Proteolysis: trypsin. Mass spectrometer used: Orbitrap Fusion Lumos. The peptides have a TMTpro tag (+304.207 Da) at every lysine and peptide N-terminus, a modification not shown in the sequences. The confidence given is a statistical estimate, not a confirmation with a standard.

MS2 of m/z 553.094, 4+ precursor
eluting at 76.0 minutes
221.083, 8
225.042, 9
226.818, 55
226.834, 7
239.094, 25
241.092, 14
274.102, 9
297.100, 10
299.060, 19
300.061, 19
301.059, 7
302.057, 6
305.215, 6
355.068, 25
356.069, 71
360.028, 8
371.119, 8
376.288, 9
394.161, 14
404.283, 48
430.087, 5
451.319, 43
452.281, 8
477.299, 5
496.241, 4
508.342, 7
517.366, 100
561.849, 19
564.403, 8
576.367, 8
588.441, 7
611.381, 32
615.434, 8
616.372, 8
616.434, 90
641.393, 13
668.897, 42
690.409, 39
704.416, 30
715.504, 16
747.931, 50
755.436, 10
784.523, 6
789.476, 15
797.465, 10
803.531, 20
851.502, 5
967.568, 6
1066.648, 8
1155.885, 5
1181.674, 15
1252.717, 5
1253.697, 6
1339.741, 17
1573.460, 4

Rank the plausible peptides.
VLVVSADVYRPAAIK (prob. 0.99)

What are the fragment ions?
int. SAD (274.102), intact tag (305.215), a1 (376.288), b1 (404.283), y1 (451.319), b2 (517.366), y7²⁺ (561.849), y2 (564.403), a3 (588.441), y8²⁺ (611.381), b3 (616.434), y9²⁺ (668.897), y10²⁺ (704.416), b4 (715.504), y11²⁺ (747.931), b5-H2O (784.523), y12²⁺ (797.465), y5 (803.531)

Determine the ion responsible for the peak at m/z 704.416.
The peak at m/z 704.416 belongs to y10²⁺, i.e. the last 10 residues (ADVYRPAAIK), charge 2+.

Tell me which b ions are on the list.
b1, b2, b3 and b4.